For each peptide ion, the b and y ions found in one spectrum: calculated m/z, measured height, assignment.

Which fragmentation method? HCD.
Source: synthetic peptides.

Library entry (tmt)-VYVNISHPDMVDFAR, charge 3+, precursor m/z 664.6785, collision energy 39
175.12 (430) = y1
246.16 (60) = y2
329.24 (370) = b1
393.22 (769) = y3
475.72 (100) = y8++
492.30 (549) = b2
508.25 (140) = y4
521.80 (50) = b7++
544.25 (40) = y9++
591.37 (490) = b3
607.32 (100) = y5
627.84 (100) = b9++
693.36 (10) = b10++
705.41 (999) = b4
738.36 (460) = y6
800.41 (60) = b12++
818.50 (310) = b5
853.39 (210) = y7
905.53 (380) = b6
950.44 (879) = y8
1042.59 (20) = b7
1087.50 (60) = y9
1174.53 (40) = y10
1287.61 (10) = y11
1401.66 (10) = y12

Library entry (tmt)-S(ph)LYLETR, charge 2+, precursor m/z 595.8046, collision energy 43
175.12 (559) = y1
276.17 (999) = y2
397.17 (100) = b1
405.21 (60) = y3
510.25 (10) = b2
518.29 (60) = y4
673.32 (70) = b3
681.36 (70) = y5
786.40 (20) = b4
794.44 (40) = y6

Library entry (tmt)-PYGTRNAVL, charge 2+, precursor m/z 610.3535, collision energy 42
132.10 (327) = y1
231.17 (500) = y2
402.73 (879) = b5++
459.75 (844) = b6++
490.29 (861) = b2
495.27 (706) = b7++
544.81 (413) = b8++
547.31 (740) = b3
572.35 (293) = y5
648.36 (999) = b4
673.40 (103) = y6
730.42 (344) = y7
893.48 (413) = y8

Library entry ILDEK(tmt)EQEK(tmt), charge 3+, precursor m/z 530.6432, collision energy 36
227.18 (140) = b2
317.19 (20) = y3++
342.20 (50) = b3
376.28 (519) = y1
471.24 (30) = b4
479.28 (20) = b6++
505.32 (360) = y2
543.31 (30) = b7++
560.34 (260) = y5++
624.86 (300) = y6++
633.38 (200) = y3
682.38 (999) = y7++
738.92 (400) = y8++
762.42 (120) = y4

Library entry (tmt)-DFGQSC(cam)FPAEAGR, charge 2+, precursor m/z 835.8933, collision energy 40
175.12 (519) = y1
232.14 (110) = y2
303.18 (609) = y3
345.20 (999) = b1
374.19 (10) = y7++
432.22 (80) = y4
492.27 (230) = b2
503.26 (50) = y5
549.29 (260) = b3
600.31 (360) = y6
677.35 (320) = b4
747.38 (140) = y7
764.38 (240) = b5
907.41 (100) = y8
924.41 (210) = b6
994.44 (120) = y9
1071.48 (140) = b7
1122.50 (20) = y10
1179.52 (80) = y11
1326.59 (250) = y12

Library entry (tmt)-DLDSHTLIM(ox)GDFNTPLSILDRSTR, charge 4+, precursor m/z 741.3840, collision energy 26
260.15 (333) = y4++
399.20 (166) = b5++
449.73 (666) = b6++
506.27 (666) = b7++
562.81 (500) = b8++
573.31 (500) = b3
636.33 (500) = b9++
651.34 (166) = y17+++
760.41 (333) = y13++
797.40 (500) = b5
846.44 (666) = y15++
919.96 (999) = y16++
976.50 (500) = y17++
1033.04 (333) = y18++

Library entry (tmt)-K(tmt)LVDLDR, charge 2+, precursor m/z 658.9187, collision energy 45
175.12 (999) = y1
290.15 (60) = y2
403.23 (549) = y3
457.81 (230) = b4++
518.26 (40) = y4
571.86 (50) = b6++
587.43 (230) = b1
617.33 (30) = y5
700.51 (70) = b2
730.41 (50) = y6
799.58 (30) = b3
914.61 (150) = b4

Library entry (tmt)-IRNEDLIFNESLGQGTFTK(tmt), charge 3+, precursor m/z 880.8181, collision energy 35
307.20 (20) = b3++
343.25 (140) = b1
371.72 (40) = b4++
376.28 (629) = y1
429.24 (999) = b5++
477.32 (579) = y2
485.78 (390) = b6++
499.36 (40) = b2
542.32 (440) = b7++
584.33 (310) = y9++
613.40 (30) = b3
615.86 (270) = b8++
624.39 (460) = y3
672.88 (440) = b9++
725.44 (240) = y4
737.40 (390) = b10++
742.44 (70) = b4
780.91 (280) = b11++
782.46 (649) = y5
837.46 (40) = b12++
857.47 (629) = b5
865.97 (60) = b13++
892.49 (30) = y14++
910.52 (140) = y6
958.51 (40) = b15++
967.54 (539) = y7
970.55 (310) = b6
1080.63 (140) = y8
1083.64 (330) = b7
1167.66 (130) = y9
1230.70 (140) = b8
1296.70 (40) = y10
1344.75 (120) = b9
1410.74 (30) = y11
1560.82 (70) = b11
1673.91 (30) = b12
1730.93 (30) = b13

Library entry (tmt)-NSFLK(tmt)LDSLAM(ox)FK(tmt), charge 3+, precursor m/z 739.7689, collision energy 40
344.21 (200) = b1
376.28 (420) = y1
431.25 (140) = b2
523.34 (190) = y2
524.83 (180) = b5++
578.31 (170) = b3
581.37 (100) = b6++
638.89 (999) = b7++
682.40 (380) = b8++
691.40 (180) = b4
738.94 (220) = b9++
774.46 (230) = b10++
941.53 (100) = y6
1276.77 (50) = b7
1363.80 (50) = b8

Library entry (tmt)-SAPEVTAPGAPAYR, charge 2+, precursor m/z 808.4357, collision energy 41
175.12 (400) = y1
317.20 (999) = b1
338.18 (60) = y2
388.24 (669) = b2
485.29 (30) = b3
506.27 (280) = y4
577.31 (80) = y5
614.33 (500) = b4
634.33 (70) = y6
713.40 (290) = b5
731.38 (450) = y7
802.42 (190) = y8
814.45 (250) = b6
885.49 (230) = b7
903.47 (250) = y9
1002.54 (240) = y10
1039.56 (60) = b9
1110.60 (60) = b10
1131.58 (80) = y11
1228.63 (549) = y12
1299.67 (160) = y13
1441.75 (60) = b13

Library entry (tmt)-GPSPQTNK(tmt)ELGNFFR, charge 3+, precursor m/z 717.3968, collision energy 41
175.12 (829) = y1
287.19 (619) = b1
322.19 (140) = y2
384.24 (70) = b2
469.26 (120) = y3
471.28 (999) = b3
583.30 (70) = y4
620.36 (80) = y8++
634.87 (150) = b8++
640.32 (290) = y5
677.38 (90) = y9++
696.39 (240) = b5
699.39 (320) = b9++
727.90 (80) = y10++
753.40 (460) = y6
755.94 (100) = b10++
784.45 (120) = b11++
791.93 (40) = y11++
797.44 (100) = b6
840.46 (360) = y12++
841.47 (370) = b12++
882.45 (220) = y7
883.97 (70) = y13++
911.48 (130) = b7
915.00 (30) = b13++
932.50 (100) = y14++
988.54 (160) = b14++
1239.70 (50) = y8
1353.75 (60) = y9
1454.80 (60) = y10
1582.85 (20) = y11
1679.91 (60) = y12
1766.94 (30) = y13